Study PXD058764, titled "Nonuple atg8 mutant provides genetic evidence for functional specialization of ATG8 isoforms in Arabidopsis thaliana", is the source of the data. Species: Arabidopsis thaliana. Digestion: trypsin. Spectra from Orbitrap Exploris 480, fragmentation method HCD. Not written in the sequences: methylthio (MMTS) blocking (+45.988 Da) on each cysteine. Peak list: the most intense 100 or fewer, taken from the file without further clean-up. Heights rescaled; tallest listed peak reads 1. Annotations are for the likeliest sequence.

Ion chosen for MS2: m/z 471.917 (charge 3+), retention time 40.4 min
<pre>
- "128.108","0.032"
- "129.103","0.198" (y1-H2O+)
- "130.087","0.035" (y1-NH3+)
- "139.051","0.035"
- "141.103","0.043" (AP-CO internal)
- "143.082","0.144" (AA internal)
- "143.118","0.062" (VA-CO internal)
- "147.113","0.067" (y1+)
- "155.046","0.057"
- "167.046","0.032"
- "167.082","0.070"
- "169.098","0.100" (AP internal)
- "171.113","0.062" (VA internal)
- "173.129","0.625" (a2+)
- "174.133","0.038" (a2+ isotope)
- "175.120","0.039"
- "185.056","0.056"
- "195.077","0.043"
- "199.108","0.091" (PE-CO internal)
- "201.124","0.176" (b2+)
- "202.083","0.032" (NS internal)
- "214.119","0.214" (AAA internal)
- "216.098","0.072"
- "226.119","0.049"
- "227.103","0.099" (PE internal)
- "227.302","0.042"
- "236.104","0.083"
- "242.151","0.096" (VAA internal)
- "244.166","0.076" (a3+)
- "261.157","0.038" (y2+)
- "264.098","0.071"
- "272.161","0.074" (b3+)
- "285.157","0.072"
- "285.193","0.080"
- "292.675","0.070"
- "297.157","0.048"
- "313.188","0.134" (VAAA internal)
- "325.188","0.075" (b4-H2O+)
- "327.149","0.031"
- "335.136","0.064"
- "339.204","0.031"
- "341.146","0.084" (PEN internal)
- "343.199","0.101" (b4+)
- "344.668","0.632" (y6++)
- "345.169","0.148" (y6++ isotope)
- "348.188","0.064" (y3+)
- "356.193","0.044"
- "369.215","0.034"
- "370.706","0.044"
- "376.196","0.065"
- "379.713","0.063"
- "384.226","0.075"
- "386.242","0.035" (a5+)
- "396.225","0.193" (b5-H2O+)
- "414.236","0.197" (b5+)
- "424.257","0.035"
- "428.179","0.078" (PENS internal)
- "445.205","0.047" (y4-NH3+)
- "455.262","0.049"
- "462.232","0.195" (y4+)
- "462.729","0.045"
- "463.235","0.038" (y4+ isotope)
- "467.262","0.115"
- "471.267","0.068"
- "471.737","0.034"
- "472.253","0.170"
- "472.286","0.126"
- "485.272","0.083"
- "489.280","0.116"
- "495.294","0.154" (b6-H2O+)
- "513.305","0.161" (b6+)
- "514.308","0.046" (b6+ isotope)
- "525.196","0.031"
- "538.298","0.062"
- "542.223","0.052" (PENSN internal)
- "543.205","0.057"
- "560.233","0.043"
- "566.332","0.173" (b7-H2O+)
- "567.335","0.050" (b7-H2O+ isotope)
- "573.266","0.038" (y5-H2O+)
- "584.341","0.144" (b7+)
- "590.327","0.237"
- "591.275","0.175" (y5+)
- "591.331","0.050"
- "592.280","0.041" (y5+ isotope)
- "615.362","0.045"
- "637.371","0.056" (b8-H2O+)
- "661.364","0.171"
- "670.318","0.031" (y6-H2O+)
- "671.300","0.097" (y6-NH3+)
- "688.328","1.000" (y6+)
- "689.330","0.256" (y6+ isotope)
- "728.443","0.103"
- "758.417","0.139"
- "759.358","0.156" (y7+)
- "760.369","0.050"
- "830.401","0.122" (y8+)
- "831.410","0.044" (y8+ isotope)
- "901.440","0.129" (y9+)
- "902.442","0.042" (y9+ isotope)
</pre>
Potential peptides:
1. TVAAAVAAAPENSNK - 99%
Mods: none
Calculated mass: 1412.7260 Da
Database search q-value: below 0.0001
Order taken from the database: T1-V2